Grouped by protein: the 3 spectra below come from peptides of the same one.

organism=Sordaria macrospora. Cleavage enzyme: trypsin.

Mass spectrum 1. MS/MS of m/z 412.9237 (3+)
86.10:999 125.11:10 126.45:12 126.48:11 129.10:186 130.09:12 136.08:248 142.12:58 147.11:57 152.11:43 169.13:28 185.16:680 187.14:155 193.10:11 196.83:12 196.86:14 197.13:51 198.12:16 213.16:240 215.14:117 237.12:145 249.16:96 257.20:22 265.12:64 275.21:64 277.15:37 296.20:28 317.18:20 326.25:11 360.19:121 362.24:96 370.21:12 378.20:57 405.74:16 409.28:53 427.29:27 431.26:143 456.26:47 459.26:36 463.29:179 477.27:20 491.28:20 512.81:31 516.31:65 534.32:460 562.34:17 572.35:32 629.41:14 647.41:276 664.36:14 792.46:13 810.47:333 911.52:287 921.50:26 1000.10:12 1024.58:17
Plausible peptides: {"LVLTYIATSKK": 0.99}
Assigned peaks: imm. L/I = 86.10 | y1-H2O = 129.10 | y1-NH3 = 130.09 | imm. Y = 136.08 | y1 = 147.11 | a2 = 185.16 | internal LT-CO = 187.14 | internal LT-H2O = 197.13 | b2 = 213.16 | internal LT = 215.14 | internal TY-CO = 237.12 | internal YI-CO = 249.16 | y2-H2O = 257.20 | internal TY = 265.12 | y2 = 275.21 | internal YI = 277.15 | internal TSK = 317.18 | b3 = 326.25 | internal LTY-H2O = 360.19 | y3 = 362.24 | internal LTY = 378.20 | y7 2+ = 405.74 | b4-H2O = 409.28 | b4 = 427.29 | y8 2+ = 456.26 | y4 = 463.29 | internal VLTY = 477.27 | y9 2+ = 512.81 | y5-H2O = 516.31 | y5 = 534.32 | y10 2+ = 562.34 | b5-H2O = 572.35 | y6 = 647.41 | y7-H2O = 792.46 | y7 = 810.47 | y8 = 911.52

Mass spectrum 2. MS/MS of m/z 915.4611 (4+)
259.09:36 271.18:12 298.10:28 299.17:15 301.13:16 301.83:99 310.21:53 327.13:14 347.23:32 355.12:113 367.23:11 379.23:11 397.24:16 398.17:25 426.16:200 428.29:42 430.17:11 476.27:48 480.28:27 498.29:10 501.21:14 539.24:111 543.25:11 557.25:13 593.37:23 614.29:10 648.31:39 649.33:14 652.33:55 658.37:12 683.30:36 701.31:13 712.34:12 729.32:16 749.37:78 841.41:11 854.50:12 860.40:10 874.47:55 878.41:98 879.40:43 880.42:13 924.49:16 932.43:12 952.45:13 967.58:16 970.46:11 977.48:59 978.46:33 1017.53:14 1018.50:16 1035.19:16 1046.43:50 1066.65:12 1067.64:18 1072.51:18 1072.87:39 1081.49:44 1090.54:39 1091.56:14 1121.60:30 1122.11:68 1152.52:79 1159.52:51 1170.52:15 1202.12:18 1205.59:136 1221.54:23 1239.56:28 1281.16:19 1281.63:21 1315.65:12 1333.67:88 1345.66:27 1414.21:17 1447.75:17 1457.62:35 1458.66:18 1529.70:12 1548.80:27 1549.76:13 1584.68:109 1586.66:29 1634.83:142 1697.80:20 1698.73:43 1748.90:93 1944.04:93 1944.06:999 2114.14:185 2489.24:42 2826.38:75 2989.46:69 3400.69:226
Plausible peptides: {"EEGGALLYHEASC[+57.0215]GAGLPVISTIKDLVETGDEVTK": 0.99}
Assigned peaks: b2 = 259.09 | b3-H2O = 298.10 | internal GGAL = 299.17 | internal YH = 301.13 | internal LPV = 310.21 | y3 = 347.23 | b4-H2O = 355.12 | internal GLPV = 367.23 | internal PVIS = 397.24 | b5-H2O = 426.16 | y4 = 476.27 | internal YHEA = 501.21 | b6-H2O = 539.24 | internal LYHE = 543.25 | b6 = 557.25 | y6 = 648.31 | b7-H2O = 652.33 | y7 = 749.37 | y8-H2O = 860.40 | y16 2+ = 874.47 | y8 = 878.41 | b9-H2O = 952.45 | b9 = 970.46 | y9 = 977.48 | b10-H2O = 1081.49 | y10 = 1090.54 | y22 2+ = 1121.60 | b11-H2O = 1152.52 | b11 = 1170.52 | y11 = 1205.59 | b12-H2O = 1239.56 | y12-H2O = 1315.65 | y12 = 1333.67 | b16-H2O = 1584.68 | y15 = 1634.83 | b33-NH3 2+ = 1697.80 | y18 = 1944.06 | y20 = 2114.14 | y24 = 2489.24 | y27 = 2826.38 | y28 = 2989.46 | y33 = 3400.69

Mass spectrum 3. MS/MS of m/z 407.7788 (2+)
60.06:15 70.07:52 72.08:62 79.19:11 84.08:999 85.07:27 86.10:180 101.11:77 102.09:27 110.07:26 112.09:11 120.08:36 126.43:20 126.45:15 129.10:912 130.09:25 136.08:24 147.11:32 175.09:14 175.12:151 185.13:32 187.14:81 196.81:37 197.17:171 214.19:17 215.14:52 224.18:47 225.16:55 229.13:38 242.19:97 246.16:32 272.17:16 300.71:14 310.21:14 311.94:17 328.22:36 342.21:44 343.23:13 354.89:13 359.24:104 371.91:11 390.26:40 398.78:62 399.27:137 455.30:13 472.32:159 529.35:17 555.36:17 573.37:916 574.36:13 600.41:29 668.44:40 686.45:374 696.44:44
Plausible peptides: {"KLTILAR": 0.99}
Assigned peaks: imm. K-NH3 = 84.08 | imm. L/I = 86.10 | a1 = 101.11 | imm. R-NH3 = 112.09 | y1 = 175.12 | internal LA = 185.13 | internal LT-CO = 187.14 | a2 = 214.19 | internal LT = 215.14 | b2-H2O = 224.18 | b2-NH3 = 225.16 | y2-NH3 = 229.13 | b2 = 242.19 | y2 = 246.16 | internal LTI-H2O = 310.21 | internal LTI = 328.22 | y3-NH3 = 342.21 | b3 = 343.23 | y3 = 359.24 | precursor-H2O 2+ = 398.78 | precursor-NH3 2+ = 399.27 | y4 = 472.32 | y5-H2O = 555.36 | y5 = 573.37 | y6-H2O = 668.44 | y6 = 686.45

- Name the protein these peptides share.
  Homoserine dehydrogenase (SMACR_06351, A0A8S8ZYU5).

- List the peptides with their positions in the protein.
  LVLTYIATSKK (38-48), EEGGALLYHEASCGAGLPVISTIKDLVETGDEVTK (139-173), KLTILAR (229-235).

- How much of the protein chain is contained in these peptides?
  The protein has 354 residues and they cover 53 of them (15%).